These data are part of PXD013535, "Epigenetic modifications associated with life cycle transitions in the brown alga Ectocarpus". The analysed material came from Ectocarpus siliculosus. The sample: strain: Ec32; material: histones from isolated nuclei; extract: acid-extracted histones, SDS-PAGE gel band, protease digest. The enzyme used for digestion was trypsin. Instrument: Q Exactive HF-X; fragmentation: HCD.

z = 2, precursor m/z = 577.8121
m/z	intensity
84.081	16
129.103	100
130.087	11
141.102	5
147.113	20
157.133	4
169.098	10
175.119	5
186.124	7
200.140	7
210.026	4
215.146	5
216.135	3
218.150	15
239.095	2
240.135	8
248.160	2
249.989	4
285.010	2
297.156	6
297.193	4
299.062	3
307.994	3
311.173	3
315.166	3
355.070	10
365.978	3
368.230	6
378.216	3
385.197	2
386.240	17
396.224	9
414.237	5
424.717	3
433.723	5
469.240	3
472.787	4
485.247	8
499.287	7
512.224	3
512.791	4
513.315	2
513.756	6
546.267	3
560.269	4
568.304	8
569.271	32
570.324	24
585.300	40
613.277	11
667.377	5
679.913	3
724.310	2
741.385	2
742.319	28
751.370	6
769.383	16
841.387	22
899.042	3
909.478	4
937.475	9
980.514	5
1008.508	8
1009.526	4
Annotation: 147.113 y1; 218.150 y2; 386.240 y4; 570.324 y6; 585.300 b5; 769.383 b7; 385.197 b7(2+); 433.723 b8(2+); 937.475 b9; 469.240 b9(2+); 1008.508 b10; 129.103 y1-18; 130.087 y1-17; 200.140 y2-18; 368.230 y4-18; 751.370 b7-18; 424.717 b8-18(2+); 157.133 a2; 741.385 a7; 909.478 a9; 980.514 a10; 240.135 internal PAA; 84.081 imm. K-17
Call: AIREDPSPAAK [99%]
Molecular formula: C49H83N15O17
Calculated monoisotopic mass: 1153.6091 Da
Intensity explained: 56%
Bonds covered: 5 of 10
Neutral mass: 1153.610 Da
Order not fixed by the main ion series: A1-D5, P6-S7